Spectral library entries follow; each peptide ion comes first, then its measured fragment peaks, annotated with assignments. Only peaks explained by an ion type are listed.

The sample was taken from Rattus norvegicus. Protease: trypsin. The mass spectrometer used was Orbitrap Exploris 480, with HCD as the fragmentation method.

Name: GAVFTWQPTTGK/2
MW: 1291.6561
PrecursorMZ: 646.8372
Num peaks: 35
120.0808 18 immonium F
129.0653 8 b2
129.1024 3 y1-H2O
147.1132 4 y1
159.0924 7 immonium W
204.1349 9 y2
219.1497 10 internal VF-CO
221.1292 8 internal FT-CO
228.1343 54 b3
231.1128 3 internal FT-H2O
247.1449 5 internal VF
249.1240 9 internal FT
288.1350 6 internal TW
305.1822 12 y3
315.1454 8 internal WQ
347.2079 5 a4
375.1982 6 b4
406.2300 4 y4
409.2135 5 y7^2+
448.2570 3 a5
458.2407 3 b5-H2O
476.2519 6 b5
485.2686 10 y5-H2O
503.2824 100 y5
524.2643 12 y9-H2O^2+
533.2706 5 y9^2+
573.7957 8 y10-H2O^2+
614.3167 26 y6-NH3
631.3409 16 y6
638.3273 4 parent-NH3^2+
644.3228 7 b6-H2O
817.4202 50 y7
918.4661 65 y8
1047.5292 8 y9-H2O
1065.5354 53 y9
Probability correct: 99%

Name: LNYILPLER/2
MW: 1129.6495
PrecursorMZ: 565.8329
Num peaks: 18
136.0756 28 immonium Y
175.1189 17 y1
200.1391 12 a2
211.1075 16 b2-NH3
228.1342 84 b2
249.1604 11 internal YI-CO
250.1186 10 internal NY-CO
277.1555 8 internal YI
278.1158 7 internal NY
374.1739 5 b3-NH3
391.1974 43 b3
497.2733 9 y4-NH3
504.2840 7 b4
514.2984 80 y4
627.3829 100 y5
740.4663 68 y6
903.5292 79 y7
1017.5735 20 y8
Probability correct: 99%

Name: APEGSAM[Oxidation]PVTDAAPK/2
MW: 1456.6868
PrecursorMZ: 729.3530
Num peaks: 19
129.1020 30 y1-H2O
141.1022 26 a2
147.1127 27 y1
169.0962 37 b2
216.0971 16 internal GSA
244.1653 100 y2
298.1383 17 b3
386.2375 19 y4
660.2637 25 b7
661.8324 15 y14-CH4SO^2+
693.8322 55 y14^2+
697.3477 64 parent-CH4SO^2+
798.4365 91 y8
945.4572 23 y9
1016.5066 20 y10
1072.4758 18 b11
1103.5310 18 y11
1160.5540 23 y12
1289.5988 23 y13
Probability correct: 99%

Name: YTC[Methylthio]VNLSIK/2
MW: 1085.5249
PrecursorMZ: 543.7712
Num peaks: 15
129.1024 12 y1-H2O
130.0863 11 y1-NH3
136.0757 100 immonium Y
147.1127 22 y1
237.1234 45 a2
247.1079 11 b2-H2O
260.1977 3 y2
265.1178 13 b2
347.2289 10 y3
363.1150 5 internal C[Methylthio]VN
460.3118 5 y4
574.3568 14 y5
673.4286 13 y6
822.4210 53 y7
923.4651 30 y8
Probability correct: 99%